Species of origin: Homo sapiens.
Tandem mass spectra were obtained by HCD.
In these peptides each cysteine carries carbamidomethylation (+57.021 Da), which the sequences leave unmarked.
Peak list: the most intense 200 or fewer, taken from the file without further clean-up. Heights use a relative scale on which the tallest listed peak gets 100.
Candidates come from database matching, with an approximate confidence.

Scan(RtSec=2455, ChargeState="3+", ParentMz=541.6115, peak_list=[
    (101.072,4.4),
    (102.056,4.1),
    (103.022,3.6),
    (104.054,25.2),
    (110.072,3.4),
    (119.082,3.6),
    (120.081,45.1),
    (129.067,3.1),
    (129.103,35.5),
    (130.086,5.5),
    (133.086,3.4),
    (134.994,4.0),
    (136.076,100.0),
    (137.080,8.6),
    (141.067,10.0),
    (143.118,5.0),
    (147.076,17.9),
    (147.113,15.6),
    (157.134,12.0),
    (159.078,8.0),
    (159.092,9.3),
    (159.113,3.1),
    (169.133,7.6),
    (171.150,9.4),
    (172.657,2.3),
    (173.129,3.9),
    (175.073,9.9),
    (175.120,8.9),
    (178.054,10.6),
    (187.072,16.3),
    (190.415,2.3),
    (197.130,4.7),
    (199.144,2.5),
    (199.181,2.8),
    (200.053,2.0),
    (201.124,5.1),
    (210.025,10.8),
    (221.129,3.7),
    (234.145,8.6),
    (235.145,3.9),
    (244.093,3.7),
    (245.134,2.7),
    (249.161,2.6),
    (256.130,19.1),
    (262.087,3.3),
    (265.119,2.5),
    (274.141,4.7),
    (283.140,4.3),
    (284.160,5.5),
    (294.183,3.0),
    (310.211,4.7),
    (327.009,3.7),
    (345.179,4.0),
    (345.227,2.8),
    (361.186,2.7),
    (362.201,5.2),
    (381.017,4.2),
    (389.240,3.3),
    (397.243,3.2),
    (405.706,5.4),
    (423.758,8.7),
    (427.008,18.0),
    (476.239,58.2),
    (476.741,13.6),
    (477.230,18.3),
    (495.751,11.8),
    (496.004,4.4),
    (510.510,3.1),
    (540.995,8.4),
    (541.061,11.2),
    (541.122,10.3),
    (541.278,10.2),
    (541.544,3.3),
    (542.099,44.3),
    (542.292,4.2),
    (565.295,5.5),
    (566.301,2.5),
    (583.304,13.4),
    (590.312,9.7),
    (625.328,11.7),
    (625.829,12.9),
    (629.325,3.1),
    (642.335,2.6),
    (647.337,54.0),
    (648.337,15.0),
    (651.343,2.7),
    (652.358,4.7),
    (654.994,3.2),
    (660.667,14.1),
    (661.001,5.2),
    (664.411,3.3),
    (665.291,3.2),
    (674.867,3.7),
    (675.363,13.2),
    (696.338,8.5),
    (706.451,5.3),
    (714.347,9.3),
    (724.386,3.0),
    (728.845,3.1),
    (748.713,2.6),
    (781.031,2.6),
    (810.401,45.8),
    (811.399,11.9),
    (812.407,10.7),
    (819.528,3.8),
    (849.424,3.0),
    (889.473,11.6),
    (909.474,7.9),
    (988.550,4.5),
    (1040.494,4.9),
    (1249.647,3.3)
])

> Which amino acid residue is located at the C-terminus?
That is lysine (K).

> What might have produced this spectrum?
ADSPVLMVYGLDQSK (prob. 99%)

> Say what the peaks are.
immonium Y = 136.076, y6 = 647.337, y7 = 810.401, y1-H2O = 129.103, immonium M = 104.054, y4 = 477.230, b2 = 187.072, y1 = 147.113, y6 13C = 648.337, b6 = 583.304, y12^2 = 675.363, y7 13C = 811.399, y7 13C2 = 812.407, y5 = 590.312, b7 = 714.347, immonium Y 13C = 137.080, y2 = 234.145, b7-H2O = 696.338, a2 = 159.078, y8 = 909.474, int. PV-CO = 169.133, int. SPV = 284.160, y1-NH3 = 130.086, b6-H2O = 565.295, y7^2 = 405.706, y3 = 362.201, y9 = 1040.494, int. PVL = 310.211, int. PV = 197.130, immonium Q = 101.072, y3-NH3 = 345.179, int. DQ = 244.093, int. SPVL = 397.243, y6-H2O = 629.325, int. LM = 245.134, b6-H2O 13C = 566.301

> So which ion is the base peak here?
The m/z 136.076 peak is immonium Y, meaning the immonium ion of tyrosine.

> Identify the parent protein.
Heterogeneous nuclear ribonucleoprotein L (HNRNPL, P14866), residues 379 to 393.

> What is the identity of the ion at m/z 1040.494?
The m/z 1040.494 peak is y9, meaning the last 9 residues (MVYGLDQSK), charge 1+.

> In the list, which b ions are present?
b2, b6 and b7.